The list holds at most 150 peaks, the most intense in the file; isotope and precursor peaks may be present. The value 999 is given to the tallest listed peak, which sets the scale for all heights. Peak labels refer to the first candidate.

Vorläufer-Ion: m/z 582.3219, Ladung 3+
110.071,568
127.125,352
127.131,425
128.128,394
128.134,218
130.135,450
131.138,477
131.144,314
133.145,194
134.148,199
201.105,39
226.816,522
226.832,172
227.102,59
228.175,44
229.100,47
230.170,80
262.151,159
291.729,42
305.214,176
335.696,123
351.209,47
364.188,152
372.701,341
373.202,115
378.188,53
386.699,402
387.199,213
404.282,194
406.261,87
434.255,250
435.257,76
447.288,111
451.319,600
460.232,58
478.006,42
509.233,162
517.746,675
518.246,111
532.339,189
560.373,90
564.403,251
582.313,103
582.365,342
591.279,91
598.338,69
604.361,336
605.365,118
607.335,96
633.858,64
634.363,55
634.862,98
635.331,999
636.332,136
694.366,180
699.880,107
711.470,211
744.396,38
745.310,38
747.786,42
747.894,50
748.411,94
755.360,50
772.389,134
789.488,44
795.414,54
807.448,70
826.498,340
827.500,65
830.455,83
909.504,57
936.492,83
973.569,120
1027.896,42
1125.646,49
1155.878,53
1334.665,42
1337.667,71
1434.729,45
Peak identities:
ion	m/z
y1	451.319
y2	564.403
y3	711.470
y4	826.498
y5	973.569
b1	434.255
b3	635.331
b4	772.389
b4(2+)	386.699
b5(2+)	460.232
b6(2+)	517.746
b7(2+)	591.279
b4-NH3	755.360
b4-NH3(2+)	378.188
b6-NH3(2+)	509.233
a1	406.261
a3	607.335
a4	744.396
imm(H)	110.071
cleaved tag	305.214
reporter ion	127.125
reporter ion	127.131
reporter ion	128.128
reporter ion	128.134
reporter ion	130.135
reporter ion	131.138
reporter ion	131.144
reporter ion	133.145
reporter ion	134.148
b4(2+) isotope	387.199
b1 isotope	435.257
b6(2+) isotope	518.246
b3 isotope	636.332
y4 isotope	827.500
Candidates:
  [TMTpro]-ESNHFDFLK[TMTpro] | near certain, 99%
PTMs: a TMTpro tag on the N-terminus and a TMTpro tag on K9
Formula: C68[13C]14H123N15[15N]4O22
Monoisotopic mass: 1743.9441 Da
Precursor error: -0.1 ppm
Explained intensity: 64%
Species: Bdellovibrio bacteriovorus

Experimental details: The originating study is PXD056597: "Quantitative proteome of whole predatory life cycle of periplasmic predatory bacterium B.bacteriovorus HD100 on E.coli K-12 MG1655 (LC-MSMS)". Sample source (organism): Bdellovibrio bacteriovorus HD100. Conditions of this sample: strain: HD100 and K-12 MG1655; material: cell pellet; genotype: wild type; medium: Ca/HEPES buffer. Cleavage enzyme: trypsin. Spectra from Orbitrap Fusion Lumos.